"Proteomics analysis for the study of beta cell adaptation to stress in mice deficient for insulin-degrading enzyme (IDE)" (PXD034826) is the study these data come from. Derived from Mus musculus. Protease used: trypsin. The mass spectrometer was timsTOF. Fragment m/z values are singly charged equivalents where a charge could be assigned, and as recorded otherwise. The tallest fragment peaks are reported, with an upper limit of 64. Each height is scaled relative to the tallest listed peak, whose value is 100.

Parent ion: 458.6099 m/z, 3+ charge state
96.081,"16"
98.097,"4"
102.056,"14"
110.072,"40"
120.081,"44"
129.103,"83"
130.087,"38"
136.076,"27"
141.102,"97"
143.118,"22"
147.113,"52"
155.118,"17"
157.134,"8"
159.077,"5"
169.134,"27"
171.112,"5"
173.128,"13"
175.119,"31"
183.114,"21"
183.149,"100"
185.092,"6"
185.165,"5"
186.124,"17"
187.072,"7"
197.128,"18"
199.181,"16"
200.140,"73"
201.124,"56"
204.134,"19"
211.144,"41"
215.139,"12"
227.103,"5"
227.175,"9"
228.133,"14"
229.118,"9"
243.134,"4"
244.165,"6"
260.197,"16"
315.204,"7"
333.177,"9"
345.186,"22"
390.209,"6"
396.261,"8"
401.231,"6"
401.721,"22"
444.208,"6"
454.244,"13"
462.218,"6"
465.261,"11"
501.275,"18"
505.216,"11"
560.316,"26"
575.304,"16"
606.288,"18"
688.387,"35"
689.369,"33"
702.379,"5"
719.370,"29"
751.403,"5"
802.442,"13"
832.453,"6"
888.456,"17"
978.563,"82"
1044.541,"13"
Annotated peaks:
147.113,y1
260.197,y2
978.563,y8
186.124,b1
396.261,b3
751.403,b6
888.456,b7
501.275,b8^2
129.103,y1-18
130.087,y1-17
606.288,PEEHL internal
719.370,PEEHLI internal
102.056,imm E
110.072,imm H
Peptide matches:
1. (+57.02)-KPIPEEHLILK [60%]
2. K(+57.02)PIPEEHLILK [30%]
The doubt is over which residue is modified.
Measured neutral mass: 1372.808 Da